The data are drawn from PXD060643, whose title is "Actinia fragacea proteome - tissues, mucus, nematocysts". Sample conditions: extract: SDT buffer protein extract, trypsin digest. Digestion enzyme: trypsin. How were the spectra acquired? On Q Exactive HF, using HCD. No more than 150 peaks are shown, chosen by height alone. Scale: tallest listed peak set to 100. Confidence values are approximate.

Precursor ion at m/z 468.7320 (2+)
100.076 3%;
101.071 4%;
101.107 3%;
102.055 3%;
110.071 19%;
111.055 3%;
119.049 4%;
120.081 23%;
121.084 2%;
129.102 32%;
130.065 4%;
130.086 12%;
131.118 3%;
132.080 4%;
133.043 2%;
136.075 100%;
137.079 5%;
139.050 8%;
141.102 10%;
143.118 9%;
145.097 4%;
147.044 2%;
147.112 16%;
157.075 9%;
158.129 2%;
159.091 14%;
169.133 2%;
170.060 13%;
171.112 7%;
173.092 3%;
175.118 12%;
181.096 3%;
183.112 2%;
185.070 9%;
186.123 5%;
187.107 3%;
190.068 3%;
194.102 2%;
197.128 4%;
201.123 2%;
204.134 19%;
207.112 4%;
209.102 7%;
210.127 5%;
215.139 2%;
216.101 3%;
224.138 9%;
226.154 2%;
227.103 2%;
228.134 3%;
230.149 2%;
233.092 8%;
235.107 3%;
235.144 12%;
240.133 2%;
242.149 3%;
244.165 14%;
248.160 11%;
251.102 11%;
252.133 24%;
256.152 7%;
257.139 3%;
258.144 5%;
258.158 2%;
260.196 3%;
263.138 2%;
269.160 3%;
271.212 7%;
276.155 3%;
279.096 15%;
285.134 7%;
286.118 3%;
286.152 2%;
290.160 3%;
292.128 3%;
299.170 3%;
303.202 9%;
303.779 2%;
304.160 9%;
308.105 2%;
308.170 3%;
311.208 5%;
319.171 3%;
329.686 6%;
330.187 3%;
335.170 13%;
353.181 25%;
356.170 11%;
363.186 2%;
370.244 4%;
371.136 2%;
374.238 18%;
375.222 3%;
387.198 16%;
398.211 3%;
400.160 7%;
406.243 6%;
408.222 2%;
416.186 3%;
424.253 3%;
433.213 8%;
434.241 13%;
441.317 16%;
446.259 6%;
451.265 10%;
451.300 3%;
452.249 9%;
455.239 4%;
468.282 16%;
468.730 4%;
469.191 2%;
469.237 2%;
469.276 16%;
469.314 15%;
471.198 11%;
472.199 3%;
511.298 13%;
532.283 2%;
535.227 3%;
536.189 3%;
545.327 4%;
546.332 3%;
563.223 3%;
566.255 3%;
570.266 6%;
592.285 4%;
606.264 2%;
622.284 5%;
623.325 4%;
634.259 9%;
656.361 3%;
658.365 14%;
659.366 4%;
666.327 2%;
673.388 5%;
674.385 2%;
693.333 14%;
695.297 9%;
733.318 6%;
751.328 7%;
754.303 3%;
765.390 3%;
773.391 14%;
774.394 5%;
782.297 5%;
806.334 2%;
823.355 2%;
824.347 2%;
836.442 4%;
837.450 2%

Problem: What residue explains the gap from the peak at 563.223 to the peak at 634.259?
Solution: The residue mass of alanine (A) is 71.037, which matches the gap of 71.036.

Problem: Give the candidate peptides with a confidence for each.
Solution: YDFHAVGK
Posterior probability: 99%

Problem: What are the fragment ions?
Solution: {"147.112": "y1", "204.134": "y2", "303.202": "y3", "374.238": "y4", "511.298": "y5", "256.152": "y5(2+)", "658.365": "y6", "329.686": "y6(2+)", "773.391": "y7", "387.198": "y7(2+)", "279.096": "b2", "563.223": "b4", "634.259": "b5", "129.102": "y1-H2O", "130.086": "y1-NH3", "186.123": "y2-H2O", "187.107": "y2-NH3", "251.102": "a2", "535.227": "a4", "606.264": "a5", "468.730": "p(2+)", "228.134": "AVG internal", "308.170": "HAV internal", "356.170": "FHA internal", "400.160": "DFH internal", "455.239": "FHAV internal", "471.198": "DFHA internal", "101.107": "immonium K", "110.071": "immonium H", "120.081": "immonium F", "136.075": "immonium Y", "121.084": "immonium F isotope", "137.079": "immonium Y isotope", "330.187": "y6(2+) isotope", "472.199": "DFHA internal isotope", "659.366": "y6 isotope", "774.394": "y7 isotope"}

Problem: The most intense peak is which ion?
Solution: The ion immonium Y gives the peak at m/z 136.075; it corresponds to the immonium ion of tyrosine.